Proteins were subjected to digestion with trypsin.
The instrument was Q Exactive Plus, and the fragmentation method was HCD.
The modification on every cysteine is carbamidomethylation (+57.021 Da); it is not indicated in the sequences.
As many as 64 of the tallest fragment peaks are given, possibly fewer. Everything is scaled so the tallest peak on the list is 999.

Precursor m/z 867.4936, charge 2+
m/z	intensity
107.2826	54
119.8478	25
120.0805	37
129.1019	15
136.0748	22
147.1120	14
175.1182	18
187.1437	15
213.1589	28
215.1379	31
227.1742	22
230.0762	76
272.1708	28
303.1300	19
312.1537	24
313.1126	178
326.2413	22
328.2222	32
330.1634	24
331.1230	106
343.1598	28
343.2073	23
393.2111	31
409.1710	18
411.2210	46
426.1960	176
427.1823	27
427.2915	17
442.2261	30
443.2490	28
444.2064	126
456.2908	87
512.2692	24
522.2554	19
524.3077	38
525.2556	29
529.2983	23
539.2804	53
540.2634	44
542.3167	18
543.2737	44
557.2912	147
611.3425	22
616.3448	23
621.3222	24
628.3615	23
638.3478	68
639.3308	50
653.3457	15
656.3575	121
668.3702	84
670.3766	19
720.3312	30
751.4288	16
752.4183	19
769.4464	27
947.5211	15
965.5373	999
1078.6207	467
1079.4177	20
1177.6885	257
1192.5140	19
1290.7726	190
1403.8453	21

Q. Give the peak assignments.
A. {"y1": 175.1182, "y2": 272.1708, "y3": 343.2073, "y4": 456.2908, "y6": 668.3702, "y9": 965.5373, "y10": 1078.6207, "y11": 1177.6885, "y12": 1290.7726, "y13": 1403.8453, "b2": 230.0762, "b3": 331.1230, "b4": 444.2064, "b5": 557.2912, "b6": 656.3575, "b7": 769.4464, "y9-H2O": 947.5211, "b3-H2O": 313.1126, "b4-H2O": 426.1960, "b4-NH3": 427.1823, "b5-H2O": 539.2804, "b5-NH3": 540.2634, "b6-H2O": 638.3478, "b6-NH3": 639.3308, "b7-H2O": 751.4288, "b7-NH3": 752.4183, "a3": 303.1300, "a5": 529.2983, "a6": 628.3615, "int TI-CO": 187.1437, "int LV": 213.1589, "int TI": 215.1379, "int IL": 227.1742, "int VPD": 312.1537, "int ILV": 326.2413, "int TIL": 328.2222, "int DTI": 330.1634, "int TILV": 427.2915, "int DTIL": 443.2490}

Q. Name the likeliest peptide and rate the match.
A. NDTILVLPTVPDLAPR (prob. 99%)